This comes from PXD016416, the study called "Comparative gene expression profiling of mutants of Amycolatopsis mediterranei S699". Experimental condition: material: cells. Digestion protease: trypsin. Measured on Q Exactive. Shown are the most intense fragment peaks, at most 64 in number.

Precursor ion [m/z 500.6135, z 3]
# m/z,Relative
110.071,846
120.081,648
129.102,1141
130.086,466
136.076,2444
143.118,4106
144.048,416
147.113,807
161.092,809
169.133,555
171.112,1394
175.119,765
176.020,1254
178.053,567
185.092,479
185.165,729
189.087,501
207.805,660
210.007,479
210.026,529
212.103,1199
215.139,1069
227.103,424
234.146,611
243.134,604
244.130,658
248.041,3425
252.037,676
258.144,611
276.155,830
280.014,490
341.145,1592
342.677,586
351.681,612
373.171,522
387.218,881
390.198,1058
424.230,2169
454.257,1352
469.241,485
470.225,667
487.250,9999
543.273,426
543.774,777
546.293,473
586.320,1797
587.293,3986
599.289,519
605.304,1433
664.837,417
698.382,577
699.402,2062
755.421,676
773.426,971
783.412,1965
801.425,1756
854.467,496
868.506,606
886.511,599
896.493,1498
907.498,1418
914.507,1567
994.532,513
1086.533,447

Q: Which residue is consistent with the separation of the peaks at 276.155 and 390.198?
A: The difference is 114.043, which corresponds to asparagine (N), residue mass 114.043.

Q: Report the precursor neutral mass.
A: Take the m/z, subtract 1.00728, multiply what remains by 3, and you get 1498.819 Da.

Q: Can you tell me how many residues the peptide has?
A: Its length is 13 residues.

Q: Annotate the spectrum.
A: y1+ 147.11, y2+ 276.16, y3+ 390.20, y4+ 487.25, y4++ 244.13, y5+ 586.32, y6+ 699.40, b5+ 605.30, b6++ 351.68, b7+ 801.43, b8+ 914.51, y1-H2O+ 129.10, y1-NH3+ 130.09, y3-NH3+ 373.17, y4-H2O+ 469.24, y4-NH3+ 470.23, b4-H2O+ 424.23, b5-H2O+ 587.29, b6-H2O++ 342.68, b7-H2O+ 783.41, b8-H2O+ 896.49, a3+ 258.14, a7+ 773.43, a8+ 886.51, internal PN 212.10, internal PNE 341.15, imm. Y 136.08

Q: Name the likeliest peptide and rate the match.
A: {"EGVRYPVLVPNEK": "99%"}

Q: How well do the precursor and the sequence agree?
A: Calculated m/z 500.6121 implies an error of +2.9 ppm.

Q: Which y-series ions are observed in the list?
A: y1, y2, y3, y4, y5 and y6.

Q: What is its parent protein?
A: Hydroxymethylglutaryl-CoA lyase (RAM_04965, A0A9R0NRV3), residues 88 to 100.

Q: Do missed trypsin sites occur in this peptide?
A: No cut occurred after R4, so the count is 1.